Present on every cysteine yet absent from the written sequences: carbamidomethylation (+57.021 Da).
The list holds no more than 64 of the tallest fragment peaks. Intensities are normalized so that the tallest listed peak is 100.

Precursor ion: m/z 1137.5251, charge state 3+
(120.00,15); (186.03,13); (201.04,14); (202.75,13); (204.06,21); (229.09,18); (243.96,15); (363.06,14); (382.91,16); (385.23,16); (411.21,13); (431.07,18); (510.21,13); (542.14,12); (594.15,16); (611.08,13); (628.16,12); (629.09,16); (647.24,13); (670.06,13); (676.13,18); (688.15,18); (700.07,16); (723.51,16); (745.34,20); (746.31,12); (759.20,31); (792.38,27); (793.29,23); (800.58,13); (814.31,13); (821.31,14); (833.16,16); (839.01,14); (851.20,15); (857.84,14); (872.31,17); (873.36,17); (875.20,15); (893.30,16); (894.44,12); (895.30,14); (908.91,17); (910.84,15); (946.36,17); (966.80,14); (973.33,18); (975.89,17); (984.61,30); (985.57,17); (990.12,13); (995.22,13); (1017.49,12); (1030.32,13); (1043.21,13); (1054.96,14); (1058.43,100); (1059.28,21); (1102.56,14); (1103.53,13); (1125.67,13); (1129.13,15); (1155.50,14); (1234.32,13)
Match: DLSSDQVEDPIDEPMVGPNAAGAETLAQEQQR 0.90
PTMs: none; Molecular formula: C140H224N40O57S; Theoretical neutral mass: 3409.5580 Da; Cleavages seen: 10 of 31; Precursor neutral mass: 3409.553 Da; Residues the ladder does not order: D1-L2, S3-V7, E8-E13, P14-V16, P18-E24, Q28-E29, Q30-R32
Matched peaks:
431.07,y3 +QQR
688.15,y5 +QE
759.20,y6 +A
872.31,y7 +L
973.33,y8 +T
792.38,y15^2+
821.31,y16^2+ +G
984.61,y19^2+ +PMV
229.09,b2 +DL
745.34,b7
542.14,y4-H2O
628.16,b6-H2O
629.09,b6-NH3
201.04,a2
746.31,b7 13C

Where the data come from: Species listed for the study: Drosophila melanogaster and Homo sapiens. Digestion: trypsin. Instrument used: Orbitrap Fusion. Expect fragment mass errors of up to 0.5 m/z.